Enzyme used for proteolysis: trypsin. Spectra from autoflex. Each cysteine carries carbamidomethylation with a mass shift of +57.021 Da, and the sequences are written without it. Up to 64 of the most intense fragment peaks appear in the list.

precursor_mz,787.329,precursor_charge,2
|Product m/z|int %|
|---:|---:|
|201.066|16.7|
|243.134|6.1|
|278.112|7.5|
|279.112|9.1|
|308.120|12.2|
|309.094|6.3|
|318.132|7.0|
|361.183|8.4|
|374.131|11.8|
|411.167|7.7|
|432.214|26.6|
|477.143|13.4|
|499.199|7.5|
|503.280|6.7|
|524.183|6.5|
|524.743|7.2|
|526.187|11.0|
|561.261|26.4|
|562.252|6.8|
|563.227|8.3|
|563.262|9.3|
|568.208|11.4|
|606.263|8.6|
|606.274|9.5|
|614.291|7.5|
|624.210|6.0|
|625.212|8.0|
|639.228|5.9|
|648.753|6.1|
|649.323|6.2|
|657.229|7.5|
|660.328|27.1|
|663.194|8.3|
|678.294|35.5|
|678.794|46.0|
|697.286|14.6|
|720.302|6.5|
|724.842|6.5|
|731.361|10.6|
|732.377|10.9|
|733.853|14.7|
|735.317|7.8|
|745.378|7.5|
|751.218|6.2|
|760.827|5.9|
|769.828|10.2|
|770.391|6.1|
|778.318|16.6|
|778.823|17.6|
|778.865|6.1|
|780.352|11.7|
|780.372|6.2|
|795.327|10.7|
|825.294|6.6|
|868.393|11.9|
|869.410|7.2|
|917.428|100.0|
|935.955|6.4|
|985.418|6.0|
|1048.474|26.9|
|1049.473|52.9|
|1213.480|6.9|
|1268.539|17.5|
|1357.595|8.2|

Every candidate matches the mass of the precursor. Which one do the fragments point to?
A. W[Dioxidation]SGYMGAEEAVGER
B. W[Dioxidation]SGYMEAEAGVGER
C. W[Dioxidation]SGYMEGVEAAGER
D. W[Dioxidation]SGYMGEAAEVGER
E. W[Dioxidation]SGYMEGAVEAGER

Select E (W[Dioxidation]SGYMEGAVEAGER). b and y ion matches: 11 for A, 10 for B, 12 for C, 12 for D and 14 for E.

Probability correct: 90%
Peak identities:
m/z 917.428: y9
m/z 678.794: y13 2+ isotope
m/z 678.294: y13 2+
m/z 660.328: y6
m/z 1048.474: y10
m/z 432.214: y4
m/z 561.261: y5
m/z 778.823: prec-NH3 2+
m/z 1268.539: y12
m/z 778.318: prec-H2O 2+
m/z 526.187: b4
m/z 731.361: y7
m/z 606.274: y11 2+
m/z 361.183: y3
m/z 278.112: a2
m/z 657.229: b5
m/z 524.743: y10 2+
m/z 1213.480: b11
m/z 825.294: b7-H2O
m/z 770.391: y8-H2O
m/z 639.228: b5-H2O